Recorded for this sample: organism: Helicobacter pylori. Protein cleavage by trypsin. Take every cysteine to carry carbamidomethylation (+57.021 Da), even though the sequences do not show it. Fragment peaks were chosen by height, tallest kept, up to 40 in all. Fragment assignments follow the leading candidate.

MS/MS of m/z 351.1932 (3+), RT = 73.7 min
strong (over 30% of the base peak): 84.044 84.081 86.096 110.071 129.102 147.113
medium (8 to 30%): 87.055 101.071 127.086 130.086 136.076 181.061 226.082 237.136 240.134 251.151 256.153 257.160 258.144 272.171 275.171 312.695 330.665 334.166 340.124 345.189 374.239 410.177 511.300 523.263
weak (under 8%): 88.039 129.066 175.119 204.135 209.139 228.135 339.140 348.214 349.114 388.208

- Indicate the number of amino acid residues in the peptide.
  Residues: 9.

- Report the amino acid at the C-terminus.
  Lysine, K.

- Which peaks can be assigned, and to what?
  147.11 = y(1); 275.17 = y(2); 374.24 = y(3); 511.30 = y(4); 256.15 = y(4)(2+); 312.70 = y(5)(2+); 348.21 = y(6)(2+); 129.10 = y(1)-18; 130.09 = y(1)-17; 257.16 = y(2)-18; 258.14 = y(2)-17; 226.08 = b(2)-17; 339.14 = b(3)-18; 340.12 = b(3)-17; 410.18 = b(4)-18; 523.26 = b(5)-18; 330.67 = b(6)-18(2+); 101.07 = a(1); 345.19 = precursor-18(3+); 209.14 = internal-HV-28; 228.14 = internal-VQ; 237.14 = internal-HV; 251.15 = internal-LH; 84.04 = immonium Q-17; 84.08 = immonium K-17; 86.10 = immonium L/I; 87.06 = immonium N; 110.07 = immonium H

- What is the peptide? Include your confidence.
  QNNALHVQK
Est. probability: 0.99

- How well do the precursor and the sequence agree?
  m/z calculated: 351.1930. Resulting error: +0.7 ppm.

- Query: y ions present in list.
  y1, y2, y3, y4, y5 and y6.

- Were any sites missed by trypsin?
  Count: 0.